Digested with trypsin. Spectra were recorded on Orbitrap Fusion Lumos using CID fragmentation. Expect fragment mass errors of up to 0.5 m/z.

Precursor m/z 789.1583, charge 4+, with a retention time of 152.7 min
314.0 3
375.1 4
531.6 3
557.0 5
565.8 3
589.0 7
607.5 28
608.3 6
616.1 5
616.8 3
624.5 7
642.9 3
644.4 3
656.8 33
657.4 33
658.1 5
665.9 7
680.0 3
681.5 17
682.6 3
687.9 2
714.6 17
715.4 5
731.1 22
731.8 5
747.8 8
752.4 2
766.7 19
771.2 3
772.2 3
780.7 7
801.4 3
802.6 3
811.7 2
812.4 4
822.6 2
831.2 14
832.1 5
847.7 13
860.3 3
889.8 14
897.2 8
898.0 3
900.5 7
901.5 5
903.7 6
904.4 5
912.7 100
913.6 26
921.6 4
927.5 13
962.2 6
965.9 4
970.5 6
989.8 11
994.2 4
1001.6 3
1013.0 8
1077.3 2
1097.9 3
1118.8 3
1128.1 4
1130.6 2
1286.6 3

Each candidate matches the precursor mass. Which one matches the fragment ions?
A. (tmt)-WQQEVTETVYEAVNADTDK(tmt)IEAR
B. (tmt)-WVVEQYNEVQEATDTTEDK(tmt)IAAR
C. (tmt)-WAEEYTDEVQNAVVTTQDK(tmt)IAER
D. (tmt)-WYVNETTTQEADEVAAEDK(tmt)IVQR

Answer: A

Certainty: confident
Peak labels:
912.7	y14^2+
731.1	y11^2+
766.7	y12^2+
681.5	y10^2+
831.2	y13^2+
847.7	b12^2+
989.8	b15^2+
1013.0	y16^2+
900.5	b5
962.2	y15^2+
901.5	b5 13C
375.1	y3
801.4	b4
644.4	a3
1001.6	b6
1077.3	y17^2+
1130.6	b7